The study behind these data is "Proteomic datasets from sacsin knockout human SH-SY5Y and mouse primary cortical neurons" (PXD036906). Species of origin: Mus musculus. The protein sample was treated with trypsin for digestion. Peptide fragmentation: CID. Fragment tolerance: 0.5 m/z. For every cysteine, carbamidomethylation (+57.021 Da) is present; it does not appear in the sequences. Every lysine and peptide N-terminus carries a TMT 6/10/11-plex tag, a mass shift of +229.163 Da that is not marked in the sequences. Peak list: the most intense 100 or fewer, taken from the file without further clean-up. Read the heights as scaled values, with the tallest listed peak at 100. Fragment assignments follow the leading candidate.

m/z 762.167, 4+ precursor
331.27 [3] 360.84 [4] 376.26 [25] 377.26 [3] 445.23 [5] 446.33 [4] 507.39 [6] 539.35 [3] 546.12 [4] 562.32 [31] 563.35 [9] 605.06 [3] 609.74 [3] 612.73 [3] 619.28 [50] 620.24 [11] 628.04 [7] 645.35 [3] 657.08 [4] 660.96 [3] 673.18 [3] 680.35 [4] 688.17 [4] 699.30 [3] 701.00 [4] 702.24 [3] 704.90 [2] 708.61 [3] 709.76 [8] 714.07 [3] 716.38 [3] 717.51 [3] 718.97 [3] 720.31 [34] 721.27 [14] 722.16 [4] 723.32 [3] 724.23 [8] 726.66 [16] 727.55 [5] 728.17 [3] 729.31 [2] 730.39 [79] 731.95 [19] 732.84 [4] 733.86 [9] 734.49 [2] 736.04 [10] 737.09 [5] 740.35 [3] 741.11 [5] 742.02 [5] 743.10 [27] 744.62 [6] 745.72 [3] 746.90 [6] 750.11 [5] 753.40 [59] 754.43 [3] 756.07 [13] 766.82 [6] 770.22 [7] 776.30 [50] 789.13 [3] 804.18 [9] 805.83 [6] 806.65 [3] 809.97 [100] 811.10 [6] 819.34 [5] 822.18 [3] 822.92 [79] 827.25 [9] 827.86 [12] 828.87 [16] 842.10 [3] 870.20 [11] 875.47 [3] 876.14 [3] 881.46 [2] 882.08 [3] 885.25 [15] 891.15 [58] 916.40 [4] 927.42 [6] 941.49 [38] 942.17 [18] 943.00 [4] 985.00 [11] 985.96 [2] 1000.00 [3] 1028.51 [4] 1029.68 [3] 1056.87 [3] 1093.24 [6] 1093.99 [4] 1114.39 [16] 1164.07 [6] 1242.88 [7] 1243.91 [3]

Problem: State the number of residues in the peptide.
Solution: It has 23 residues.

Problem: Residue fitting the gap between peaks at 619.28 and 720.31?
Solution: Measured gap 101.03 versus residue mass 101.05: a match to threonine (T).

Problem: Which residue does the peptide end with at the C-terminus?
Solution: Residue: lysine (K).

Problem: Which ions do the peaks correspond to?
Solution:
m/z 331.27: b(1)
m/z 376.26: y(1)
m/z 377.26: y(1) 13C
m/z 562.32: y(2)
m/z 563.35: y(2) 13C
m/z 619.28: y(3)
m/z 620.24: y(3) 13C
m/z 720.31: y(4)
m/z 721.27: y(4) 13C
m/z 827.86: b(11)^2
m/z 885.25: b(12)^2
m/z 941.49: b(13)^2
m/z 985.00: b(14)^2
m/z 1114.39: b(18)^2

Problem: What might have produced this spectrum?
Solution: TPVKEPNSENVDISSGGGVTGWK
Probability correct: 0.99

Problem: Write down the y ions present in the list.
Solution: y1, y2, y3 and y4.